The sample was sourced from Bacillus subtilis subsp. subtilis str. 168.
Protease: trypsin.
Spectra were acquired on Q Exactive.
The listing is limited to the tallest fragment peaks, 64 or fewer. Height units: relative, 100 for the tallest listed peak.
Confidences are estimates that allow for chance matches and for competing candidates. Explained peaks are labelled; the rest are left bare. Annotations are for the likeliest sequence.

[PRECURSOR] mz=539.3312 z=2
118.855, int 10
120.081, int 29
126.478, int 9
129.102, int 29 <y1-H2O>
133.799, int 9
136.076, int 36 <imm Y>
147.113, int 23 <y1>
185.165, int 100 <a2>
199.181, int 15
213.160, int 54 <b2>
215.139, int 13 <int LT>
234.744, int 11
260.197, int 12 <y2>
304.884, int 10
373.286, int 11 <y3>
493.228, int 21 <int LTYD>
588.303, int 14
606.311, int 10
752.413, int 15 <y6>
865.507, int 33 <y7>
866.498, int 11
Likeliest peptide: VLLTYDLLK 99%
Mods: none
Molecular formula: C52H88N10O14
Calculated monoisotopic mass: 1076.6481 Da
Mass error: -0.3 ppm
Cleavages seen: 5 of 8
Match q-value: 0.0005
Species: Bacillus subtilis
Stretches of unproven order: V1-L2, T4-D6